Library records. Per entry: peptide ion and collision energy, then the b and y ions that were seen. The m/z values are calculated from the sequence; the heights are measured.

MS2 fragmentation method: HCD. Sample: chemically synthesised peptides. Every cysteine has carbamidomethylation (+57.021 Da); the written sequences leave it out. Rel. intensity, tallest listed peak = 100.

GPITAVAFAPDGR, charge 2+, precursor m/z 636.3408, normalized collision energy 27
155.081[37] (b(2))
232.140[26] (y(2))
268.166[20] (b(3))
347.167[2] (y(3))
369.213[18] (b(4))
440.250[25] (b(5))
444.220[35] (y(4))
515.257[36] (y(5))
539.319[19] (b(6))
607.830[1] (y(12)^2+)
610.356[15] (b(7))
662.326[68] (y(6))
733.363[100] (y(7))
757.424[6] (b(8))
828.461[5] (b(9))
832.431[70] (y(8))
903.468[35] (y(9))
1004.516[42] (y(10))
1117.600[6] (y(11))

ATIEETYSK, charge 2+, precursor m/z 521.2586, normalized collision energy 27
147.113[5] (y(1))
173.092[31] (b(2))
234.145[5] (y(2))
286.176[2] (b(3))
397.208[8] (y(3))
415.219[2] (b(4))
435.216[32] (y(7)^2+)
485.740[7] (y(8)^2+)
498.256[10] (y(4))
627.298[34] (y(5))
756.341[100] (y(6))
869.425[81] (y(7))
970.473[7] (y(8))

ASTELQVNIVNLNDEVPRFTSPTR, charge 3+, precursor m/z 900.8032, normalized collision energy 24
389.167[13] (b(4))
481.264[5] (y(8)^2+)
502.251[14] (b(5))
530.799[3] (y(9)^2+)
595.320[4] (y(10)^2+)
630.309[12] (b(6))
652.833[4] (y(11)^2+)
709.855[9] (y(12)^2+)
729.378[14] (b(7))
766.397[8] (y(13)^2+)
823.418[32] (y(14)^2+)
843.421[5] (b(8))
872.952[57] (y(15)^2+)
929.495[21] (y(16)^2+)
956.505[8] (b(9))
986.516[100] (y(17)^2+)
1036.050[65] (y(18)^2+)
1055.573[3] (b(10))
1100.079[49] (y(19)^2+)
1156.621[17] (y(20)^2+)
1189.632[1] (y(10))
1221.143[6] (y(21)^2+)
1271.667[1] (y(22)^2+)

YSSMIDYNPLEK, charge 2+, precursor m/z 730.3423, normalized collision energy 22
147.113[14] (y(1))
251.103[31] (b(2))
276.155[8] (y(2))
338.135[13] (b(3))
469.175[17] (b(4))
486.292[21] (y(4))
582.259[21] (b(5))
600.335[18] (y(5))
605.295[12] (y(10)^2+)
648.811[6] (y(11)^2+)
697.286[9] (b(6))
763.398[30] (y(6))
878.425[100] (y(7))
974.392[5] (b(8))
991.509[65] (y(8))
1122.550[16] (y(9))
1184.529[4] (b(10))
1209.582[38] (y(10))
1296.614[10] (y(11))

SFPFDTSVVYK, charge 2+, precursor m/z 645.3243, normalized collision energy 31
147.113[4] (y(1))
235.108[7] (b(2))
310.176[9] (y(2))
409.245[5] (y(3))
508.313[2] (y(4))
528.274[100] (y(9)^2+)
595.345[3] (y(5))
601.808[2] (y(10)^2+)
696.393[8] (y(6))
811.420[30] (y(7))
958.488[26] (y(8))
1055.541[30] (y(9))

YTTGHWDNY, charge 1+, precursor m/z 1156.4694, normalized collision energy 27
560.246[100] (b(5))
597.230[21] (y(4))
734.289[39] (y(5))
746.326[86] (b(6))
791.311[26] (y(6))
861.353[60] (b(7))
892.358[35] (y(7))
975.396[59] (b(8))
993.406[18] (y(8))

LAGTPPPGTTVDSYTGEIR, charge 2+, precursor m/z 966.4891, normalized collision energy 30
185.128[4] (b(2))
242.150[2] (b(3))
288.203[3] (y(2))
343.198[3] (b(4))
440.250[1] (b(5))
698.341[9] (y(13)^2+)
738.378[1] (y(6))
746.868[34] (y(14)^2+)
795.394[100] (y(15)^2+)
825.410[5] (y(7))
940.437[2] (y(8))
1039.505[1] (y(9))
1140.553[2] (y(10))
1298.622[2] (y(12))
1395.675[8] (y(13))
1492.728[8] (y(14))
1589.781[7] (y(15))

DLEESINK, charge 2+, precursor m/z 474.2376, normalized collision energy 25
147.113[4] (y(1))
229.118[47] (b(2))
261.156[14] (y(2))
358.161[9] (b(3))
360.182[2] (y(6)^2+)
374.240[4] (y(3))
416.724[5] (y(7)^2+)
461.272[18] (y(4))
487.203[2] (b(4))
574.235[2] (b(5))
590.314[37] (y(5))
719.357[100] (y(6))

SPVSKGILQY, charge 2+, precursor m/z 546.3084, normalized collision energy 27
182.081[67] (y(1))
185.092[47] (b(2))
284.160[30] (b(3))
310.140[40] (y(2))
335.200[1] (b(7)^2+)
371.193[10] (b(4))
391.742[18] (b(8)^2+)
423.224[12] (y(3))
454.266[4] (y(8)^2+)
455.771[64] (b(9)^2+)
502.792[57] (y(9)^2+)
556.309[7] (b(6))
593.329[3] (y(5))
669.393[56] (b(7))
721.424[12] (y(6))
782.477[100] (b(8))
808.456[77] (y(7))
907.525[59] (y(8))
910.536[59] (b(9))
1004.578[3] (y(9))

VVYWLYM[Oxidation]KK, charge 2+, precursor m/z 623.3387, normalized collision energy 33
147.113[15] (y(1))
199.144[85] (b(2))
275.208[19] (y(2))
362.207[24] (b(3))
422.243[26] (y(3))
442.739[15] (y(6)^2+)
524.270[62] (y(7)^2+)
548.287[6] (b(4))
573.804[12] (y(8)^2+)
585.307[61] (y(4))
698.391[100] (y(5))
884.470[85] (y(6))
1047.533[91] (y(7))
1146.602[8] (y(8))

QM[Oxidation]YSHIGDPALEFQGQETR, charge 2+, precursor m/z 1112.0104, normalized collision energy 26
276.167[12] (y(2))
405.209[5] (y(3))
590.289[10] (y(5))
663.255[12] (b(5))
718.348[5] (y(6))
776.340[24] (b(6))
833.361[5] (b(7))
849.416[5] (y(15)^2+)
865.416[14] (y(7))
892.932[10] (y(16)^2+)
948.388[67] (b(8))
974.463[5] (y(17)^2+)
994.459[12] (y(8))
1107.543[10] (y(9))
1275.633[100] (y(11))
1390.660[5] (y(12))
1447.681[26] (y(13))

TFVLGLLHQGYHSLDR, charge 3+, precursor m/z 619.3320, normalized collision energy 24
175.119[6] (y(1))
249.123[67] (b(2))
348.192[38] (b(3))
461.276[4] (b(4))
488.236[1] (y(8)^2+)
490.262[3] (y(4))
518.297[1] (b(5))
556.765[17] (y(9)^2+)
613.307[19] (y(10)^2+)
627.321[3] (y(5))
631.381[1] (b(6))
669.849[12] (y(11)^2+)
698.360[91] (y(12)^2+)
754.902[85] (y(13)^2+)
804.436[100] (y(14)^2+)
841.438[1] (b(15)^2+)
847.406[4] (y(7))
877.970[3] (y(15)^2+)
975.464[3] (y(8))
1112.523[3] (y(9))

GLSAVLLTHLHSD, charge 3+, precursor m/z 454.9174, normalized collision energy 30
134.045[19] (y(1))
171.113[95] (b(2))
221.077[24] (y(2))
258.145[100] (b(3))
304.643[15] (y(5)^2+)
355.167[11] (y(6)^2+)
358.136[48] (y(3))
411.709[12] (y(7)^2+)
468.251[63] (y(8)^2+)
471.220[19] (y(4))
517.785[38] (y(9)^2+)
596.820[43] (y(11)^2+)
608.279[35] (y(5))
709.326[76] (y(6))
822.410[82] (y(7))
935.495[55] (y(8))
1034.563[20] (y(9))

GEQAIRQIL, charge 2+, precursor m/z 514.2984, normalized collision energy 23
132.102[32] (y(1))
187.071[45] (b(2))
245.186[18] (y(2))
315.130[46] (b(3))
328.180[4] (b(6)^2+)
373.245[6] (y(3))
386.167[46] (b(4))
392.209[85] (b(7)^2+)
421.266[52] (y(7)^2+)
448.751[68] (b(8)^2+)
499.251[17] (b(5))
529.346[68] (y(4))
642.430[62] (y(5))
655.352[27] (b(6))
713.467[90] (y(6))
783.411[100] (b(7))
841.525[46] (y(7))
896.495[41] (b(8))